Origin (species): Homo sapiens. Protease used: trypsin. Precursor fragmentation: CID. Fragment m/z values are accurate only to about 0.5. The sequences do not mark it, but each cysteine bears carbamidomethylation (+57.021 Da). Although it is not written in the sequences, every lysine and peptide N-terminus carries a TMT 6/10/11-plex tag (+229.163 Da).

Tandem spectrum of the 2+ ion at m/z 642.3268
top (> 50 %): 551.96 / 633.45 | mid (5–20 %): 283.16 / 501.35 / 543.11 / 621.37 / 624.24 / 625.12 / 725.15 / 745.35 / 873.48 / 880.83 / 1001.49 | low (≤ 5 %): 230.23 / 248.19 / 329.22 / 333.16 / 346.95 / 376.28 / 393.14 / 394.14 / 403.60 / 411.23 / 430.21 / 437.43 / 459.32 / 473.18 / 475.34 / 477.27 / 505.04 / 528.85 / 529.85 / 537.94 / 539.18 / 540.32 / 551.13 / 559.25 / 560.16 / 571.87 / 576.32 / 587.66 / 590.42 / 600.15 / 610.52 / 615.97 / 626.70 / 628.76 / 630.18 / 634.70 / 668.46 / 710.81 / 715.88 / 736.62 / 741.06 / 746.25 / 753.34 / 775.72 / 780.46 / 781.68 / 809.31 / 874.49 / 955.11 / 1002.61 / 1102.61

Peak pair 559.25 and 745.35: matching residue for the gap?
The spacing comes out at 186.10. That corresponds to tryptophan (W), residue mass 186.08.

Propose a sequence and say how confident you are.
1. VTEWQQTY, very strong, 99%

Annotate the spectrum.
283.16 [y(2)], 393.14 [y(3)-H2O], 411.23 [y(3)], 559.25 [b(3)], 560.16 [b(3) 13C], 633.45 [parent-H2O++], 745.35 [b(4)], 746.25 [b(4) 13C], 873.48 [b(5)], 874.49 [b(5) 13C], 1001.49 [b(6)], 1002.61 [b(6) 13C]

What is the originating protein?
Junction plakoglobin (JUP, P14923), residues 13 to 20.